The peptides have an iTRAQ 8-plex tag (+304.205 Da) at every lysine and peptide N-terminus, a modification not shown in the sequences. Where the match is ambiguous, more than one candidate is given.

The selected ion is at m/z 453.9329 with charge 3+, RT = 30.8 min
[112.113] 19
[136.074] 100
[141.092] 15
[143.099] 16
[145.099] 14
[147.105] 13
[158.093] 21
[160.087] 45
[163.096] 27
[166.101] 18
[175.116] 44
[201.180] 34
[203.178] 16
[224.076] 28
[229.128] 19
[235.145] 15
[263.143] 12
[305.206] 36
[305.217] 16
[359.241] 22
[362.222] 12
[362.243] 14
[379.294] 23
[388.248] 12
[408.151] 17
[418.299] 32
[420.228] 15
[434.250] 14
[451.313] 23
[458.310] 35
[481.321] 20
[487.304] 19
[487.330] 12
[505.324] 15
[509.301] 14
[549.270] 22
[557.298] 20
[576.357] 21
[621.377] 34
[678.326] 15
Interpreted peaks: y1 +R (175.116) | y3 +IA (359.241) | y4 +V (458.310) | y5 +Y (621.377) | b1 +L (418.299) | b2 +S (505.324) | b3 +A (576.357) | y1-NH3 (158.093) | y2-NH3 (229.128) | Y immonium (136.074)
What it could be:
#1 LSAYYVIAR	firm, 99%
Formula: C57[13C]7H102N15[15N]O16
Share of listed intensity explained: 37%
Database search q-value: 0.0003
From protein: Uncharacterized protein (TEU_03635, A0A097QSS5)
Protein's organism: Thermococcus eurythermalis

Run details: The sample is from Thermococcus eurythermalis. Cells lysed in urea/thiourea/CHAPS, reduced, alkylated, acetone precipitated, trypsin digested, 8-plex iTRAQ labelled, pooled, SCX fractionated into 20 fractions; nano-LC C18 35 min gradient, TripleTOF 5600 IDA. Conditions of this sample: strain: A501; material: cells; medium: Thermococcales rich medium; genome: CP008887-CP008888. Digestion enzyme: trypsin. Instrument: TripleTOF 5600.